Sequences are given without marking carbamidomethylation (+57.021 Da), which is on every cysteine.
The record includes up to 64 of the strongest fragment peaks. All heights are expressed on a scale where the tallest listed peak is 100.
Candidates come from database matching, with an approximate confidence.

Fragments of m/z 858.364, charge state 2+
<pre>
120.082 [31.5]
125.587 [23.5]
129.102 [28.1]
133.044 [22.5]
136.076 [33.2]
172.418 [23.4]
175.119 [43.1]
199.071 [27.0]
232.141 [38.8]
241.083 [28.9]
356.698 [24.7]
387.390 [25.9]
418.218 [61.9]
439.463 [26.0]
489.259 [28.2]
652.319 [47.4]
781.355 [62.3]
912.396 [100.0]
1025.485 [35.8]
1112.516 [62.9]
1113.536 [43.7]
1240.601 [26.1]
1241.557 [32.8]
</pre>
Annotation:
- 175.12: y1
- 232.14: y2
- 418.22: y3
- 489.26: y4
- 652.32: y5
- 781.36: y6
- 912.40: y7
- 1025.49: y8
- 1112.52: y9
- 1240.60: y10
- 241.08: b2-18
- 133.04: imm(C(cam))
- 136.08: imm(Y)
Proposed peptides:
1. EEGCQSLMEYAWGR, high
Modified residues: only the fixed ones
Theoretical neutral mass: 1714.7079 Da
Explained intensity: 67%
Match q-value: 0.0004
Protein: p53 apoptosis effector related to PMP-22 (PERP, Q96FX8)
Location: 62-75
Protein's organism: Homo sapiens
Measured neutral mass: 1714.713 Da

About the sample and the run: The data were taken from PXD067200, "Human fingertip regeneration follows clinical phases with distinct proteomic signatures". Sample from Homo sapiens. Sample details: material: wound fluid; clinical group: fingertip amputation wound; treatment: silicone finger cap. Proteins were subjected to digestion with trypsin. The instrument was Q Exactive HF.